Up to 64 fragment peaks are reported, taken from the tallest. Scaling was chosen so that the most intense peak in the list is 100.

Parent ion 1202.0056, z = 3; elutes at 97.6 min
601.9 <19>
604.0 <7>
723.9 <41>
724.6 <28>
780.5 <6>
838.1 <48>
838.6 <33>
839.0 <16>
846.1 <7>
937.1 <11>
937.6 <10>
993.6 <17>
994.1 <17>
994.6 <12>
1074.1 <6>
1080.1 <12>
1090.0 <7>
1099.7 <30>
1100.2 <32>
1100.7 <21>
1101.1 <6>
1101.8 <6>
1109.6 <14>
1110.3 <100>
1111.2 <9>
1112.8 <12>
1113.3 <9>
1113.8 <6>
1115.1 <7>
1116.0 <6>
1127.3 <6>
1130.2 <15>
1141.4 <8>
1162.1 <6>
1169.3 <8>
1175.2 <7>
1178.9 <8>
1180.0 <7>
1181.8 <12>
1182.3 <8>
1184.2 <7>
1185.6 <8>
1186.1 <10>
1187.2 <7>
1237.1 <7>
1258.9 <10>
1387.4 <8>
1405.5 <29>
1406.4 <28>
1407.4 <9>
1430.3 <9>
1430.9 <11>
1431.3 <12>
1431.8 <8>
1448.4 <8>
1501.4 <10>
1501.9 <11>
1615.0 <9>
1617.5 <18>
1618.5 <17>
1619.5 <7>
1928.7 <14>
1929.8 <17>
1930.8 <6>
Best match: unassigned
Precursor neutral mass: 3602.995 Da

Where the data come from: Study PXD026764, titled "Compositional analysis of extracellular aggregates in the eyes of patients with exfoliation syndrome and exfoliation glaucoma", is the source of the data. The sample was sourced from Homo sapiens. Sample details: material: lens capsule; fraction: 29% acetonitrile elution step. enzyme=trypsin. Spectra from Orbitrap Fusion, fragmentation method CID. Fragment m/z values are accurate only to about 0.5.